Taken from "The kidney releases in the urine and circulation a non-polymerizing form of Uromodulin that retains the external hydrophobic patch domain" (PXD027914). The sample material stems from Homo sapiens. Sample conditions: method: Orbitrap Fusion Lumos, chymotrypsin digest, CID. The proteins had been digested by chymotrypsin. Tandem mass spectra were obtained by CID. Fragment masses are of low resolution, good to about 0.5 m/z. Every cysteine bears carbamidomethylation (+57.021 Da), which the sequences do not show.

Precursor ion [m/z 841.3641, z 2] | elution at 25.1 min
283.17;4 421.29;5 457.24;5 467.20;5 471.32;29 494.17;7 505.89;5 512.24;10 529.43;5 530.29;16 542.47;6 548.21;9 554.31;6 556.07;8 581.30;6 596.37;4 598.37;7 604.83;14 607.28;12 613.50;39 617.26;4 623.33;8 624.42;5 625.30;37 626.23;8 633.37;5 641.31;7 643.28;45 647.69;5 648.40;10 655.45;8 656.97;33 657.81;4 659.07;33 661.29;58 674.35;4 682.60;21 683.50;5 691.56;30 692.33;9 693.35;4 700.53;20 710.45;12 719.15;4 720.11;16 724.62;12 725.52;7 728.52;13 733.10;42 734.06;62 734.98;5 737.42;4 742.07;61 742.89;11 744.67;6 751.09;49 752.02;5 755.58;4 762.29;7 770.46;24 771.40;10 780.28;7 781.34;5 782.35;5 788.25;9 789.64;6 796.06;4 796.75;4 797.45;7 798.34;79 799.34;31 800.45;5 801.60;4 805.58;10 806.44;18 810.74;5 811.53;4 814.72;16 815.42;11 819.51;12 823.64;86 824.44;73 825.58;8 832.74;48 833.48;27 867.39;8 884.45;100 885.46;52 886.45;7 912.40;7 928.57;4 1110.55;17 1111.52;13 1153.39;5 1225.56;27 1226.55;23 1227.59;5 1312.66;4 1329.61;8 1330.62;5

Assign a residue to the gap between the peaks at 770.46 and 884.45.
The gap is 113.99, which matches asparagine (N), residue mass 114.04.

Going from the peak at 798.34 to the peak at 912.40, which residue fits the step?
The residue mass of asparagine (N) is 114.04, which matches the gap of 114.06.

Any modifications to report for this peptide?
Negative.

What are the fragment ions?
283.17  y2 +TY
457.24  y4 +SS
798.34  y7 +PED
912.40  y8 +N
1329.61  y11 +NRF
734.06  y12++ +H
467.20  b4
623.33  b5 +R
770.46  b6 +F
884.45  b7 +N
1110.55  b9 +PE
1225.56  b10 +D
613.50  b10++
656.97  b11++ +S
700.53  b12++ +S
751.09  b13++ +T
554.31  y5-H2O
780.28  y7-H2O
867.39  b7-NH3
832.74  precursor-H2O++
771.40  b6 13C
799.34  y7 13C
885.46  b7 13C
1111.52  b9 13C
1226.55  b10 13C
1330.62  y11 13C

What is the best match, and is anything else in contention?
TNHNRFNPEDSSTY
Match confidence: secure, 99%